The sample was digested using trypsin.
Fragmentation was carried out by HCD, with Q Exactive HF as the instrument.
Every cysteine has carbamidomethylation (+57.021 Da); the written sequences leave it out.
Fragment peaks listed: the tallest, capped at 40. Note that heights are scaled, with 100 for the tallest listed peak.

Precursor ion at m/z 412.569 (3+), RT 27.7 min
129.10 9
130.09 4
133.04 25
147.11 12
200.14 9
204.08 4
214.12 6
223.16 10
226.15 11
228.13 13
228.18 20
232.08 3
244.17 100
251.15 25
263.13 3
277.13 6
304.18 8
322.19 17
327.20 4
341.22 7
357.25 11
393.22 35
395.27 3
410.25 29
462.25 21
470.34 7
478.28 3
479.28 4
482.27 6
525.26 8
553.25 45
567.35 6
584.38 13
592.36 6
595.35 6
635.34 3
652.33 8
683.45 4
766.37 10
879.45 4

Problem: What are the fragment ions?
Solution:
y1-H2O+	129.10
y1-NH3+	130.09
Imm-C(cam)	133.04
y1+	147.11
internal NL-CO	200.14
internal AC-CO	204.08
internal VN	214.12
a2+	223.16
y2-H2O+	226.15
internal NL	228.13
internal AC	232.08
y2+	244.17
b2+	251.15
b5++	277.13
b3-H2O+	304.18
b3+	322.19
internal VNL	327.20
internal NLI	341.22
y3+	357.25
b4+	393.22
y4+	470.34
a5+	525.26
b5+	553.25
y5-NH3+	567.35
y5+	584.38
b6+	652.33
y6+	683.45
b7+	766.37
b8+	879.45

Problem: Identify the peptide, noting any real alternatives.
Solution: HLAACVNLIPK (confidence 0.99)

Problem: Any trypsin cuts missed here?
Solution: No missed sites.

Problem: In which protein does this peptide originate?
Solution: Protein CutA (A0A9L0RZQ3), residues 322 to 332 (shared; other genes: 5).

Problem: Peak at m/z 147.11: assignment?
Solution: You are looking at y1+ at m/z 147.11, which corresponds to the last residue (K), charge 1+.

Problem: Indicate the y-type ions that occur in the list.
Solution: y1, y2, y3, y4, y5 and y6.